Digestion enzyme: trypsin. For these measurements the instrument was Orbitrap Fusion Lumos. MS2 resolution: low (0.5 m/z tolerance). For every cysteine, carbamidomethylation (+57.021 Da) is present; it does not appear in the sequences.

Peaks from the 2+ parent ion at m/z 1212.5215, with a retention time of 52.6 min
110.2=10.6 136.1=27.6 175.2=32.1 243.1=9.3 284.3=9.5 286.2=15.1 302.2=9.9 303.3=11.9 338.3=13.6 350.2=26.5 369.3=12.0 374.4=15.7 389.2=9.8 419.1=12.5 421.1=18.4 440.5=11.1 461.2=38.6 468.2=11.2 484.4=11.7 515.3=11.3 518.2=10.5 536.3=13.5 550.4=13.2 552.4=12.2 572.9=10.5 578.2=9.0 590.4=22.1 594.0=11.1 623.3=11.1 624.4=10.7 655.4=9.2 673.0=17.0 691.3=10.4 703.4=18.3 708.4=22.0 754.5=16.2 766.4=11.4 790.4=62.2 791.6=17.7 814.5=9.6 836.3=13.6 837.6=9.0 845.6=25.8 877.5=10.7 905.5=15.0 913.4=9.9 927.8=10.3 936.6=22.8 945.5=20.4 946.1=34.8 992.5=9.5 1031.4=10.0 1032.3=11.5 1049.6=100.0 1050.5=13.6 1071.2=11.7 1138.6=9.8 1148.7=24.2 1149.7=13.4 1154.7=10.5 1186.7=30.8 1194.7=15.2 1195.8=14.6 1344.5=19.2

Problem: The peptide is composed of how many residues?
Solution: Its length is 23 residues.

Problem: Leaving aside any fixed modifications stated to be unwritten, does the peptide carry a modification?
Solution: None to report.

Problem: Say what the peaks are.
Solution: 175.2 -> y1, 303.3 -> y2, 374.4 -> y3, 461.2 -> y4, 590.4 -> y5, 703.4 -> y6, 790.4 -> y7, 905.5 -> y8, 992.5 -> y9, 1049.6 -> y10, 1186.7 -> y11, 594.0 -> y11^2+, 1344.5 -> y13, 673.0 -> y13^2+, 350.2 -> b3, 421.1 -> b4, 536.3 -> b5, 623.3 -> b6, 286.2 -> y2-NH3, 518.2 -> b5-H2O, 708.4 -> a7, 110.2 -> Imm-H, 136.1 -> Imm-Y, 791.6 -> y7 iso1, 1050.5 -> y10 iso1

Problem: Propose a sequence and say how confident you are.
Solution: ADYADSLTENGTHGSDSLESAQR
Estimated confidence: highly likely

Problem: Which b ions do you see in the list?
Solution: b3, b4, b5 and b6.